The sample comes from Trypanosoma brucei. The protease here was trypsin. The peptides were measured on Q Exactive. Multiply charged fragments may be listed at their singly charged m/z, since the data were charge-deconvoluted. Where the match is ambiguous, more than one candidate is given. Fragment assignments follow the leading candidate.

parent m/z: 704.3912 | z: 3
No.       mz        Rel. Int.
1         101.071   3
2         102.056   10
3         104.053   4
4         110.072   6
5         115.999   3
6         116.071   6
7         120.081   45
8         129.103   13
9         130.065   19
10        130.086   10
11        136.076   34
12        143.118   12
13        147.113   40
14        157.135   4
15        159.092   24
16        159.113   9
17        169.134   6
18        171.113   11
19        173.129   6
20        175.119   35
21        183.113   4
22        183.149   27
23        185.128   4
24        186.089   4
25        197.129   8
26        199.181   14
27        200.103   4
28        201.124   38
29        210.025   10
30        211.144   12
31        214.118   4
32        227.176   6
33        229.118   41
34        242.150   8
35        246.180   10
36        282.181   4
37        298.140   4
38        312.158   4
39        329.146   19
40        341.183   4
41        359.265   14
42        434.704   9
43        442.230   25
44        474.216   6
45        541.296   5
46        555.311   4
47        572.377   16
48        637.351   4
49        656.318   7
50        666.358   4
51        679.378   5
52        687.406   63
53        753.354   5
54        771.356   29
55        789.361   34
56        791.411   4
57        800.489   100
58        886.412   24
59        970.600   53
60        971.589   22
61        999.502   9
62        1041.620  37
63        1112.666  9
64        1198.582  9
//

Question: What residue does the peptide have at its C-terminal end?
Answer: Lysine [K].

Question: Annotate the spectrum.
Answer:
147.113: y1+ +K
246.180: y2+ +V
359.265: y3+ +L
572.377: y5+ +NV
687.406: y6+ +D
800.489: y7+ +L
970.600: y9+ +GI
1041.620: y10+ +A
1112.666: y11+ +A
229.118: b2+ +LD
474.216: b5+ +TGS
789.361: b8+ +TVD
886.412: b9+ +P
999.502: b10+ +L
1198.582: b13+ +AAG
129.103: y1-H2O+
130.086: y1-NH3+
312.158: b3-H2O+
656.318: b7-H2O+
771.356: b8-H2O+
201.124: a2+
143.118: internal GI-CO
157.135: internal LA-CO
171.113: internal GI
183.149: internal PL-CO
185.128: internal LA
199.181: internal IL-CO
200.103: internal AAG
211.144: internal PL
214.118: internal NV
227.176: internal IL
242.150: internal AGI
282.181: internal PLA
329.146: internal DNV
442.230: internal LDNV

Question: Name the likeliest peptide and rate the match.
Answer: LDTGSTVDPLAAGILDNVLVK
Confidence in the match: 0.99
Alternatives: none